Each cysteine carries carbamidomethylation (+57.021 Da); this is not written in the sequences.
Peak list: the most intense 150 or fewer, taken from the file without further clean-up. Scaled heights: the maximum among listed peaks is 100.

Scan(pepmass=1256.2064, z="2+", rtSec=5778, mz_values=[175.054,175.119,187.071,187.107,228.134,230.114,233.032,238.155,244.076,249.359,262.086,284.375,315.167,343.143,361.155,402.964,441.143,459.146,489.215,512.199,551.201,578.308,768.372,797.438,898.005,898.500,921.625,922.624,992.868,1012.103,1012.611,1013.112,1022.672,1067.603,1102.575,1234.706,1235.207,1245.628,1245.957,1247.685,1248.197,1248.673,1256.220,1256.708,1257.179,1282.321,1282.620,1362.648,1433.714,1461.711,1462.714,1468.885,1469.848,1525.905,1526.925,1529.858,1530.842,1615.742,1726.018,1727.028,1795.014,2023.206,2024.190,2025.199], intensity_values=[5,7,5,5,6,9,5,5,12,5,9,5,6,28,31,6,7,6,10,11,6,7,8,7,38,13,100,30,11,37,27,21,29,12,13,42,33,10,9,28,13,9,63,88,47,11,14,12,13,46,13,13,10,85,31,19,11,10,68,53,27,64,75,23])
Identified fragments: 921.625 = y8, 1525.905 = y14, 1726.018 = y16, 2023.206 = y19, 1727.028 = y16 isotope, 1012.103 = y19²⁺, 361.155 = b3, 922.624 = y8 isotope, 1022.672 = y9, 1247.685 = precursor-NH3²⁺, 343.143 = b3-H2O, 1012.611 = y19²⁺ isotope, 1013.112 = y19²⁺ 2nd isotope, 1468.885 = y13, 1248.197 = precursor-NH3²⁺ isotope, 244.076 = b2-H2O, 489.215 = b4, 262.086 = b2, 768.372 = b7-H2O, 228.134 = internal-VQ, 315.167 = internal-SVQ, 175.054 = b1, 187.107 = internal-SV
What it could be:
* (carb)-MSVQPTVSLGGFEITPPVVLRLK 0.90
Modified residues: carbamylation on the N-terminus | Calculated monoisotopic mass: 2510.3931 Da | Precursor error: +2.1 ppm | Intensity explained: 46% | Protein: Nucleophosmin (NPM1, P06748) | Position in protein: 81-103 | Stretches of unproven order: P5-V7, S8-L9, G11-I14, P16-K23

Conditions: Organism of origin: Homo sapiens. Experimental condition: strain: U2OS; treatment: hydroxyurea; time: 24 h; extract: His10-SUMO-2 conjugate purification (denaturing). The protein sample was treated with trypsin for digestion. Fragmentation technique: HCD.